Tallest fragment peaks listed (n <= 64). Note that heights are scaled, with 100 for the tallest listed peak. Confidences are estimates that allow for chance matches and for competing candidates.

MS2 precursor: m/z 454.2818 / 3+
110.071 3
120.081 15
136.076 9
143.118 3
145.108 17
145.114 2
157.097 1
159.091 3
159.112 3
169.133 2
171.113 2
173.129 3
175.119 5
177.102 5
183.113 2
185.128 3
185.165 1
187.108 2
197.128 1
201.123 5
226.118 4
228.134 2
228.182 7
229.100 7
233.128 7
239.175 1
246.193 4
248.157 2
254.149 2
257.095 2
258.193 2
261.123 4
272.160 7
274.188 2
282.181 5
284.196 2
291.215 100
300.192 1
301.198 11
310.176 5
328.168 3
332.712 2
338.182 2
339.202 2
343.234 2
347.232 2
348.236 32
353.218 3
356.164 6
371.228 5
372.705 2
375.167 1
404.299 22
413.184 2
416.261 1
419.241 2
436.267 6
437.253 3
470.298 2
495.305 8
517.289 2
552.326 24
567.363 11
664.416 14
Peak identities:
  136.076 immonium Y
  143.118 int AV-CO
  145.108 cleaved tag
  159.112 a2
  171.113 int AV
  173.129 int SL-CO
  183.113 int SL-H2O
  185.128 int LA
  187.108 b2
  201.123 int SL
  228.134 int LN
  233.128 int PY-CO
  254.149 int SLA-H2O
  261.123 int PY
  272.160 int SLA
  274.188 y1-NH3
  282.181 b3-H2O
  284.196 int LAV
  291.215 y1
  300.192 b3
  332.712 y4 2+
  343.234 a4
  353.218 b4-H2O
  371.228 b4
  375.167 int NPY
  404.299 y2
  470.298 b5
  567.363 y3
  664.416 y4
Proposed peptides:
1. VSLAVLNPYIK[iTRAQ4plex] - confident
Calculated monoisotopic mass: 1359.8248 Da
Mass error: -0.9 ppm
Matched intensity: 58%
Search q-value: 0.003
Source protein: ATP synthase peripheral stalk subunit OSCP, mitochondrial (Atp5po, Q9DB20)
Residues: 74-84
Protein's organism: Mus musculus
Precursor neutral mass: 1359.824 Da
Residues whose order the peaks leave open: V1-S2, L6-N7

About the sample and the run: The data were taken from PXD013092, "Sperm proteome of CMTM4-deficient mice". Sample: Mus musculus. Conditions of this sample: material: sperm; itraq mix: Cmtm4 knockout and wild type. enzyme=trypsin. Which instrument? Q Exactive.